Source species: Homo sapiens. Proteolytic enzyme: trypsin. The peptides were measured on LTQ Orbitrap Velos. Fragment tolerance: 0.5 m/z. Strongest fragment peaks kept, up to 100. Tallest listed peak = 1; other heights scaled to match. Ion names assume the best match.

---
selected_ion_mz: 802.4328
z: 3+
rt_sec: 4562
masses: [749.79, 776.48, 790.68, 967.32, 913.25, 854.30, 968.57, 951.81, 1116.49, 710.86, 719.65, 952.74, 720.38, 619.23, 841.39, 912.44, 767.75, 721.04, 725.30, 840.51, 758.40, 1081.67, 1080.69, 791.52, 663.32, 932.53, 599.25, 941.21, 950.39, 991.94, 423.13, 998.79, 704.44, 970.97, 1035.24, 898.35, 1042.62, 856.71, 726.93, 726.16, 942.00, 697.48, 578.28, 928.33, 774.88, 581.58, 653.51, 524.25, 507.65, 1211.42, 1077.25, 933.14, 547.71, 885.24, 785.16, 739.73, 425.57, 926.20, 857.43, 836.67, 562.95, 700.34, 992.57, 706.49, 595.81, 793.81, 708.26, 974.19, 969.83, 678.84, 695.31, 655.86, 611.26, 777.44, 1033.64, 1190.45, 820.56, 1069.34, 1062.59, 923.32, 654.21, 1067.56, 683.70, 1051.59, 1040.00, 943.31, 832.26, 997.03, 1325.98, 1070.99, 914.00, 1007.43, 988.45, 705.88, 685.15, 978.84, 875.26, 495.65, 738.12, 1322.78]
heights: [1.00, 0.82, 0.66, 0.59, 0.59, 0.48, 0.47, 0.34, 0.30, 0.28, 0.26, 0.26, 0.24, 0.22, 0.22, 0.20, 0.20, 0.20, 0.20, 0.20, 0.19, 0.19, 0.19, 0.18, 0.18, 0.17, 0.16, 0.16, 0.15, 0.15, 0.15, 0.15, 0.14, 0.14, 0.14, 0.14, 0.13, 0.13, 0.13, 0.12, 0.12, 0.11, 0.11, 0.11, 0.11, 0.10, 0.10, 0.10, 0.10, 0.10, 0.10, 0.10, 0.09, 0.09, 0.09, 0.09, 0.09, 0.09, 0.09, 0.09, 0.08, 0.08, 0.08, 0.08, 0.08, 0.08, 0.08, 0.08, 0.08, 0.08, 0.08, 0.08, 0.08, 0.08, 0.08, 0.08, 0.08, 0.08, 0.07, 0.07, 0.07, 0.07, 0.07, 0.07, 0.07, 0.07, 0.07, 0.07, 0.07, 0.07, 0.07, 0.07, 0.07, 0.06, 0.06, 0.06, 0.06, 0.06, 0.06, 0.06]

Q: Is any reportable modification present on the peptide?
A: No reportable modification.

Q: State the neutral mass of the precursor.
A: 2404.277 Da, from (m/z − 1.00728) × 3.

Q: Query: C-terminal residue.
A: The residue is arginine (R).

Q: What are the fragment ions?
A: y3 +TFR (423.13); y4 +T (524.25); y5 +S (611.26); y6 +N (725.30); y7 +E (854.30); y8 +I (967.32); y9 +L (1080.69); y13++ (774.88); y19++ (1081.67); b8 (857.43); b10 +IV (1069.34); b12++ +QQ (663.32); b14++ +LI (776.48); b18++ (991.94); b19++ +T (1042.62); b20++ +F (1116.49); y6-NH3 (708.26); y8-NH3 (950.39); y9-H2O (1062.59); b10-H2O (1051.59); b6 or b11++ (599.25); y16++ or b17-H2O++ (932.53)

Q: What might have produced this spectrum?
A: DKGIKGEEIVQQLIENSTTFR
Confidence in the match: high, 99%

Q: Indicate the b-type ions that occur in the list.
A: b8, b10, b12, b14, b18, b19 and b20.

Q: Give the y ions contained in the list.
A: y3, y4, y5, y6, y7, y8, y9, y13 and y19.

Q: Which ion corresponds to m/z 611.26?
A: The signal at m/z 611.26 is annotated y5: the last 5 residues (STTFR), charge 1+.

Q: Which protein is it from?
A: tRNA (adenine(58)-N(1))-methyltransferase non-catalytic subunit TRM6 (TRMT6, Q9UJA5), residues 116 to 136.